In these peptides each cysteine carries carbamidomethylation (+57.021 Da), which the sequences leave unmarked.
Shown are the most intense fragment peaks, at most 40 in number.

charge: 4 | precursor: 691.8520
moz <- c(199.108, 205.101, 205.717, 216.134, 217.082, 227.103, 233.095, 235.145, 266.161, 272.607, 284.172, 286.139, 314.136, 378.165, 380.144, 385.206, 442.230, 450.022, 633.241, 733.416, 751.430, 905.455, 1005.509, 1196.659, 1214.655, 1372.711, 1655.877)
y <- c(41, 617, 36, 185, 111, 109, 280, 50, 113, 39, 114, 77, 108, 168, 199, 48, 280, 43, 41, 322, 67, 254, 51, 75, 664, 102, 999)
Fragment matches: y2 at 284.172; y8 at 905.455; y11 at 1214.655; y15 at 1655.877; b2 at 233.095; y2-H2O at 266.161; a2 at 205.101; int(PE-CO) at 199.108; int(SK) at 216.134; int(SE) at 217.082; int(PE) at 227.103; int(DLG) at 286.139; int(PES) at 314.136; int(YVD) at 378.165; int(SEY) at 380.144; int(VDLG) at 385.206; int(PESK) at 442.230
Peptide call: TMSEYVDLGIPESKPIVGDSAYKHK, 0.60 or other, 0.40

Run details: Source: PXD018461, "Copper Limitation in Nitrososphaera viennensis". The sample is from Nitrososphaera viennensis EN76. The sample: strain: EN76; material: cells; treatment: copper limitation (TETA chelator); time: 13 days; extract: TRIzol protein extract. Protease for the digest: trypsin. Analysis was carried out on Q Exactive Plus. Multiply charged fragments may be listed at their singly charged m/z, since the data were charge-deconvoluted.